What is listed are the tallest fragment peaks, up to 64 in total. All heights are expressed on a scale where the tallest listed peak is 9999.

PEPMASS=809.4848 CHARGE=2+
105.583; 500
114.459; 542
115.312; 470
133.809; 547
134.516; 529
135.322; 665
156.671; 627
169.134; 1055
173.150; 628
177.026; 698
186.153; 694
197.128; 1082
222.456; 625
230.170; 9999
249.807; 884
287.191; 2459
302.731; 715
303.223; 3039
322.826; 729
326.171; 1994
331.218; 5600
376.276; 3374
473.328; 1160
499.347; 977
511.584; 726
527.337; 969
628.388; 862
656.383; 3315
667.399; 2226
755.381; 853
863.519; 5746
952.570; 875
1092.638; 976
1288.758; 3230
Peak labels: 230.170 = intact tag; 863.519 = y6; 331.218 = b1; 376.276 = y1; 656.383 = b4; 303.223 = a1; 667.399 = y4; 326.171 = int. PVE; 197.128 = int. PV; 169.134 = int. PV-CO; 499.347 = a3; 527.337 = b3; 628.388 = a4
Assignment: [TMT6plex]-TPVEVPVGSFK[TMT6plex], 99%
PTMs: a TMT 6/10/11-plex tag on the N-terminus and a TMT 6/10/11-plex tag on K11
Formula: C70[13C]8H126N14[15N]2O20
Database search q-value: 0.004
Protein match: Plectin (PLEC, A0A8I3N0L9)
Position in protein: 3316-3326
Organism: Canis lupus
Residues the ladder does not order: P2-V3, P6-V7, G8-F10

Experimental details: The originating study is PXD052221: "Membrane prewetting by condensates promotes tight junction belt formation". The sample analysed here came from Canis lupus familiaris. Conditions of this sample: strain: MDCK-II. Cleavage enzyme: trypsin. These spectra were measured on Orbitrap Fusion Lumos.